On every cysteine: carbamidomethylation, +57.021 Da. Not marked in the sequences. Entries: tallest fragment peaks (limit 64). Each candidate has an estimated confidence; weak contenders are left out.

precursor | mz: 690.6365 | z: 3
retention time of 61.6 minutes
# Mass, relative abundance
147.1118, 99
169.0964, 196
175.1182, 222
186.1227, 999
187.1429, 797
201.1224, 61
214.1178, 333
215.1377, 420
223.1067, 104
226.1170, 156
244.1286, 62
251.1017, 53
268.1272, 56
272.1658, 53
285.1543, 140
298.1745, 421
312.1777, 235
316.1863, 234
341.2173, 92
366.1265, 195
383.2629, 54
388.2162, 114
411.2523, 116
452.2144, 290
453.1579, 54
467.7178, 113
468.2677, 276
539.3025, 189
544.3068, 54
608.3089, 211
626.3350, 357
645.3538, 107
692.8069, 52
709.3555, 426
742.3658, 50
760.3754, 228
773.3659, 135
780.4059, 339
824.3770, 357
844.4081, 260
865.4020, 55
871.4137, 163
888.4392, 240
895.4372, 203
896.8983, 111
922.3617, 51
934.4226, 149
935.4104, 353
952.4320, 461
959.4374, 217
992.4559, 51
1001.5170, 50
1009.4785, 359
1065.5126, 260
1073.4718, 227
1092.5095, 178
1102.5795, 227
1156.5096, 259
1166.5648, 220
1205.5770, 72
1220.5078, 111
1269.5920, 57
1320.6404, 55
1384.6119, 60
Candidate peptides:
#1 NVASSYDLM[Oxidation]NDAM[Oxidation]SAGVHR: 99%
Molecular formula: C83H132N26O32S2
Theoretical neutral mass: 2068.8942 Da
Precursor error: -3.2 ppm
Matched intensity: 40%
Backbone bonds with an ion: 12 of 18
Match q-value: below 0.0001
Neutral mass: 2068.888 Da
Stretches of unproven order: N1-V2, S4-L8, G16-V17
Matched peaks:
175.1182  y1
186.1227  a2
214.1178  b2
268.1272  b3-NH3
285.1543  b3
312.1777  y2
366.1265  SYD internal
453.1579  SSYD internal
468.2677  y4
539.3025  y5
626.3350  y6
773.3659  y7
780.4059  y8-CH4SO
844.4081  y8
895.4372  y9-CH4SO
959.4374  y9
1009.4785  y10-CH4SO
1073.4718  y10
1156.5096  y11-CH4SO
1220.5078  y11
1269.5920  y12-CH4SO
Probably co-isolated: TLTIQDTGVGM[Oxidation]TK [z=2] - y1 147.1118, b2 215.1377, b3 316.1863, y4 452.2144, y6 608.3089, y7 709.3555, y8 824.3770, y9 952.4320, y11 1166.5648

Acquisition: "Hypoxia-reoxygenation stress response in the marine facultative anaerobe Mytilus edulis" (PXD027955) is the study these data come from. The origin of the sample is Mytilus edulis. Conditions of this sample: material: digestive gland mitochondria; extract: phosphoprotein enrichment; treatment: normoxic control. Digested with trypsin. The instrument used was Q Exactive.